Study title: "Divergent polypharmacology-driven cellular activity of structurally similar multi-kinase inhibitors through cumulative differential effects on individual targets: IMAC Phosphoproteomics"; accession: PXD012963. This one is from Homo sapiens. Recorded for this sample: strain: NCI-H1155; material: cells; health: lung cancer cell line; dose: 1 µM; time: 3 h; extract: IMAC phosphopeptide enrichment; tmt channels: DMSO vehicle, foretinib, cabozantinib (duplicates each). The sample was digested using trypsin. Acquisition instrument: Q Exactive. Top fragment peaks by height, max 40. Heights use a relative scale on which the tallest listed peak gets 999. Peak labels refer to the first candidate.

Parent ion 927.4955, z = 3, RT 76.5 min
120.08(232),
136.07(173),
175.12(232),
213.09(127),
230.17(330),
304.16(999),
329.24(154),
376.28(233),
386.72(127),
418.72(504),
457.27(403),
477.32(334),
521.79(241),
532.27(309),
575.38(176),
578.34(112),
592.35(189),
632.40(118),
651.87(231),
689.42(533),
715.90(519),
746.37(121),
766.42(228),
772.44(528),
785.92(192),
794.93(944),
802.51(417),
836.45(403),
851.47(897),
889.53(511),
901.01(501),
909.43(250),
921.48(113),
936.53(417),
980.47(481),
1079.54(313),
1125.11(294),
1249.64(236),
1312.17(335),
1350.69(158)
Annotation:
- 175.12: y1 +R
- 304.16: y2 +E
- 532.27: y4 +LD
- 746.37: y6 +VD
- 909.43: y7 +Y
- 980.47: y8 +A
- 1079.54: y9 +V
- 1249.64: y11 +GL
- 1350.69: y12 +T
- 329.24: b1 +[+229.1629]-V
- 457.27: b6++
- 521.79: b7++ +E
- 578.34: b8++ +I
- 651.87: b9++ +F
- 715.90: b10++ +Q
- 766.42: b11++ +T
- 794.93: b12++ +G
- 851.47: b13++ +L
- 901.01: b14++ +V
- 936.53: b15++ +A
- 1125.11: b18++ +YVD
- 785.92: b12-H2O++
- 921.48: prec-H2O+++
- 120.08: immonium F
- 230.17: tag ion
Top hit: [+229.1629]-VAERLDEIFQTGLVAYVDLDER, 99%
Modified residues: a TMT 6/10/11-plex tag on the N-terminus
Chemical formula: C121[13C]4H199N30[15N]O40
Precursor mass error: +1.9 ppm
Bond coverage: 15 of 21
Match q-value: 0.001
Taxon: Homo sapiens
Observed mass: 2779.465 Da